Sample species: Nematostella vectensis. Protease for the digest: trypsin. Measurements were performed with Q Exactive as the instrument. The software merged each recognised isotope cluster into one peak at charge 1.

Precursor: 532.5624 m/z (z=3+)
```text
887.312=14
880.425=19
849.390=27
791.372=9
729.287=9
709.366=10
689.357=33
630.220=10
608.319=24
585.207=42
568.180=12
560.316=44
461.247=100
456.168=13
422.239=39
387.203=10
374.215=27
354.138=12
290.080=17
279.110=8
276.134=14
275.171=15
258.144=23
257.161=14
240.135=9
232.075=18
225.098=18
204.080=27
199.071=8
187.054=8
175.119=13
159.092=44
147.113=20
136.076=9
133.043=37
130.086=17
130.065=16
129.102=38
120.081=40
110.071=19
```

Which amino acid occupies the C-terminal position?
K = lysine.

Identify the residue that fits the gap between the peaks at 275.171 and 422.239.
Gap of 147.068 observed, consistent with residue mass 147.068 for phenylalanine (F).

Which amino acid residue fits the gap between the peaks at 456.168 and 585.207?
Difference 129.039, in line with glutamate (E) (residue mass 129.043).

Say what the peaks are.
110.071 imm(H)
120.081 imm(F)
129.102 y1-18
130.086 y1-17
133.043 a1
147.113 y1
159.092 imm(W)
204.080 a2
225.098 int. SH
232.075 b2
257.161 y2-18
258.144 y2-17
275.171 y2
276.134 int. FQ
354.138 int. SHE
422.239 y3
456.168 b4
585.207 b5
608.319 y4
709.366 y5
880.425 y7
887.312 b8

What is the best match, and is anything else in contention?
- C(+57.02)ASHEMGNTWFQK	0.99